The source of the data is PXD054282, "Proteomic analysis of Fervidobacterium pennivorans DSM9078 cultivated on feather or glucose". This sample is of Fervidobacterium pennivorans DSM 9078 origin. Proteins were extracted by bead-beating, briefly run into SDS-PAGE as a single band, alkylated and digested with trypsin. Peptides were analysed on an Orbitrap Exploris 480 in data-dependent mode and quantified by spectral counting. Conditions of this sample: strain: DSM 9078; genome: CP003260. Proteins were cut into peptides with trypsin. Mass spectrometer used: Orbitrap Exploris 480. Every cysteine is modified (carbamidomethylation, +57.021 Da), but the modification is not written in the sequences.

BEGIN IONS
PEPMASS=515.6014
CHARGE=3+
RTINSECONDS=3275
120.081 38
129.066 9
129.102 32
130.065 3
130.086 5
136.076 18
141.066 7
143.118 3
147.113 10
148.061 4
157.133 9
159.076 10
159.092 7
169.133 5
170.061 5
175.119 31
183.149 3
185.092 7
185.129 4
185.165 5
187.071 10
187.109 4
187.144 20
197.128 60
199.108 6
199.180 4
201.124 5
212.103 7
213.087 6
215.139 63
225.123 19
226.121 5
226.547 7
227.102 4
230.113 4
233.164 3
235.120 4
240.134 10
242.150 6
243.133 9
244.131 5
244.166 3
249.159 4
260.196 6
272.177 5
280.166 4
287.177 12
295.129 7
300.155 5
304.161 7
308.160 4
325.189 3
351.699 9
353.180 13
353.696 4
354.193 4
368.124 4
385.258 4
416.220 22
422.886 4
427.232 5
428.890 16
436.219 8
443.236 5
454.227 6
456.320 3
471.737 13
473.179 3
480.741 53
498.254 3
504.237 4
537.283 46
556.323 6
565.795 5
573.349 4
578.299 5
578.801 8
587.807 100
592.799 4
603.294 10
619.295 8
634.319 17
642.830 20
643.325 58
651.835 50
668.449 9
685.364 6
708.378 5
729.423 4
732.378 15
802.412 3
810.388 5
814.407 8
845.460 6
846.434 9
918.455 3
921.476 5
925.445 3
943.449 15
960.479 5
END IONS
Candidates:
#1 ELQTIEEELRER | 0.99
Molecular formula: C64H109N19O25
Error: -1.2 ppm
Explained intensity: 53%
Species: Fervidobacterium pennivorans
Peptide ends: one end was not made by the enzyme
Residues the ladder does not order: L9-R10
What each peak is:
* 175.119 = y_1
* 212.103 = internal QT-H2O
* 215.139 = a_2
* 225.123 = b_2-H2O
* 230.113 = internal QT
* 242.150 = internal LQ
* 243.133 = b_2
* 287.177 = y_4 2+
* 304.161 = y_2
* 351.699 = y_5 2+
* 353.180 = b_3-H2O
* 416.220 = y_6 2+
* 443.236 = y_3-NH3
* 454.227 = b_4-H2O
* 471.737 = y_7-H2O 2+
* 480.741 = y_7 2+
* 537.283 = y_8 2+
* 556.323 = y_4-NH3
* 573.349 = y_4
* 578.801 = y_9-H2O 2+
* 587.807 = y_9 2+
* 642.830 = y_10-H2O 2+
* 643.325 = y_10-NH3 2+
* 651.835 = y_10 2+
* 685.364 = y_5-NH3
* 708.378 = y_11 2+
* 814.407 = y_6-NH3
* 943.449 = y_7-NH3
* 960.479 = y_7